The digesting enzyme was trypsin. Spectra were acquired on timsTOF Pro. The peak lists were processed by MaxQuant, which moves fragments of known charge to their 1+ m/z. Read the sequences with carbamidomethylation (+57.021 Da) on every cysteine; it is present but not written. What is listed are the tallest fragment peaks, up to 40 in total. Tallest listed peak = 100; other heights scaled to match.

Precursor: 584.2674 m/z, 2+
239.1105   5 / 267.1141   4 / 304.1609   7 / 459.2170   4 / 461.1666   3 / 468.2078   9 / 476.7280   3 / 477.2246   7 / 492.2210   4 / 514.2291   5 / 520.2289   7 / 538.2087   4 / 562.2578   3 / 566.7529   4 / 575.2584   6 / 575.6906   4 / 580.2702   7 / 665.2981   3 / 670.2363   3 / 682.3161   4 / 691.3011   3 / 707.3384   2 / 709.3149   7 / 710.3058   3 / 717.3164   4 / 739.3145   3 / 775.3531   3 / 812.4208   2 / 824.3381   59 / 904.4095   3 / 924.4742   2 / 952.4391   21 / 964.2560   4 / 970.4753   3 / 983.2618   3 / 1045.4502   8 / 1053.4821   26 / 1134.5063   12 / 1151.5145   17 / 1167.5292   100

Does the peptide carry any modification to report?
No, none.

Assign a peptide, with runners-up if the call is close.
NTKDEFEER
Est. probability: 99%

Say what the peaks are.
304.1609: y2+ | 459.2170: b4+ | 468.2078: y7-NH3++ | 476.7280: y7++ | 562.2578: y4-H2O+ | 575.2584: precursor-H2O++ | 580.2702: y4+ | 691.3011: y5-H2O+ | 709.3149: y5+ | 717.3164: b6-H2O+ | 824.3381: y6+ | 952.4391: y7+ | 1053.4821: y8+ | 1167.5292: precursor+

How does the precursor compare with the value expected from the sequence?
Calculated m/z: 584.2675; error: -0.1 ppm.

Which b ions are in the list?
b4.